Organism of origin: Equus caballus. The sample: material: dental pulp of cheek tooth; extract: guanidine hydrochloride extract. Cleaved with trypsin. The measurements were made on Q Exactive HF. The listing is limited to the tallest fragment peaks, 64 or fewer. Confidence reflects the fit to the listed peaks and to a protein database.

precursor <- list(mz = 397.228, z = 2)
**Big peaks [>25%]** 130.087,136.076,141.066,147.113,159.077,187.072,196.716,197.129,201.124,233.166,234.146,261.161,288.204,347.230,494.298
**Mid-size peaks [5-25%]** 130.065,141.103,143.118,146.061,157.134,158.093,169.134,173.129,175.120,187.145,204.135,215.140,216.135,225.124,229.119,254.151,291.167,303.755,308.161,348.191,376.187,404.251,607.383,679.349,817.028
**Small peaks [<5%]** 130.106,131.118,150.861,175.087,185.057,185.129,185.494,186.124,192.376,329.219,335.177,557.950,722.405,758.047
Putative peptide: ADLFLSK [50%] / ADIFLSK [50%]
The sequence fits with Ile and with Leu.
Precursor neutral mass: 792.441 Da
Peaks accounted for (top candidate): 130.087 [y1-17]; 147.113 [y1]; 159.077 [a2]; 173.129 [internal LS-28]; 187.072 [b2]; 201.124 [internal LS]; 216.135 [y2-18]; 229.119 [internal DL]; 233.166 [internal LF-28]; 234.146 [y2]; 261.161 [internal LF]; 329.219 [y3-18]; 347.230 [y3]; 348.191 [internal FLS]; 376.187 [internal DLF]; 494.298 [y4]; 607.383 [y5]; 722.405 [y6]